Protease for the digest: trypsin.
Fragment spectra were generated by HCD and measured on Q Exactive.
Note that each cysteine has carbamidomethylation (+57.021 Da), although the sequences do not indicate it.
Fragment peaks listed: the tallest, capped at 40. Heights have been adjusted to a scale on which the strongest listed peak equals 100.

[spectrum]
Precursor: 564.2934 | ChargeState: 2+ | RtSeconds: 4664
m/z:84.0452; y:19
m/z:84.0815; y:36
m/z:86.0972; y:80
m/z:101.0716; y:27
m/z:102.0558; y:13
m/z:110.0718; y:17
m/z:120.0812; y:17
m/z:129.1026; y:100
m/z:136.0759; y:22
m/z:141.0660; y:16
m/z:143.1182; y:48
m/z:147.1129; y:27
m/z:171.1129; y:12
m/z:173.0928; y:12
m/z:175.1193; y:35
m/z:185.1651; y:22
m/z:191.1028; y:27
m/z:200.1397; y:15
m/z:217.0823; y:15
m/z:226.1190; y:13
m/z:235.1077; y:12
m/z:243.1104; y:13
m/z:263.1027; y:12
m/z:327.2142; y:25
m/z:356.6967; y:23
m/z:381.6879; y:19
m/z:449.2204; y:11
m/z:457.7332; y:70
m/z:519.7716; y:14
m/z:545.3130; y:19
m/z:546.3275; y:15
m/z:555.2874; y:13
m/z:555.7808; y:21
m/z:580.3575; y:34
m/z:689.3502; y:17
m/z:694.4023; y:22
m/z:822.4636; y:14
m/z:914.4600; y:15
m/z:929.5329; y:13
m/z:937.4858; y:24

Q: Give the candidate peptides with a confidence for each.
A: GRLPGVNQDTA [99%]

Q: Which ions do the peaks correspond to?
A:
* 191.10 = y2 +TA
* 914.46 = y9
* 327.21 = b3 +GRL
* 580.36 = b6 +PGV
* 694.40 = b7 +N
* 822.46 = b8 +Q
* 937.49 = b9 +D
* 519.77 = b10^2 +T
* 173.09 = y2-H2O
* 555.29 = p-H2O^2
* 555.78 = p-NH3^2
* 84.05 = imm(Q-NH3)
* 86.10 = imm(L/I)
* 101.07 = imm(Q)

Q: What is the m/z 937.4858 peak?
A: The peak at m/z 937.4858 is the ion b9, which here means the first 9 residues (GRLPGVNQD), charge 1+.

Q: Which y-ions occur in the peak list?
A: y2 and y9.

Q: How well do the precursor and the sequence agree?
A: Theoretical m/z = 564.2938, thus error = -0.7 ppm.

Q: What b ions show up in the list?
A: b3, b6, b7, b8, b9 and b10.